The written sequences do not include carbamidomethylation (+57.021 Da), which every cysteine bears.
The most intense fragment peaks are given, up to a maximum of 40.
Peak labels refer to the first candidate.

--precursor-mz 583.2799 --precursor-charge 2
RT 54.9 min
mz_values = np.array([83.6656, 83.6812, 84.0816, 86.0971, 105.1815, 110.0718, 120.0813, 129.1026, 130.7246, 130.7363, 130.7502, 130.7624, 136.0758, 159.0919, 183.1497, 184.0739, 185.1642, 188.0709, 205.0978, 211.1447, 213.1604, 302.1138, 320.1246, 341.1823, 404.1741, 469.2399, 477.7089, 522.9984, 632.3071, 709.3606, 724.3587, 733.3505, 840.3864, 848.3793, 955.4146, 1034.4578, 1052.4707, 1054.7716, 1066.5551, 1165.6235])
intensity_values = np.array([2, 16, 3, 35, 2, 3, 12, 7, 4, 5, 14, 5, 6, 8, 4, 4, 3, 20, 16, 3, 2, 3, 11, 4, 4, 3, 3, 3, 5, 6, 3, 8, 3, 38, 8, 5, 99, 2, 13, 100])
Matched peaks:
ion	m/z
y1	205.0978
y2	320.1246
y6	840.3864
y7	955.4146
y8	1052.4707
b2	211.1447
y2-H2O	302.1138
y8-H2O	1034.4578
a2	183.1497
int(PDK)	341.1823
int(PDKQ)	469.2399
int(PDKQY)	632.3071
int(PDKQYT)	733.3505
imm K-NH3	84.0816
imm L/I	86.0971
imm Y	136.0758
imm W	159.0919
Possible peptides: {"IPDKQYTDW": "99%"}
Mods: none
Formula: C54H76N12O17
Monoisotopic mass: 1164.5451 Da
Mass error: +0.1 ppm
Intensity explained: 45%
Bonds covered: 5 of 8
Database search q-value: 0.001
Protein's organism: Homo sapiens
Precursor neutral mass: 1164.545 Da
Order taken from the database: K4-T7

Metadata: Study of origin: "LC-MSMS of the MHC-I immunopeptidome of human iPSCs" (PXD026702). The sample under study is from Homo sapiens. Proteolytic digestion was not part of the sample preparation. The peptides were measured on Q Exactive HF.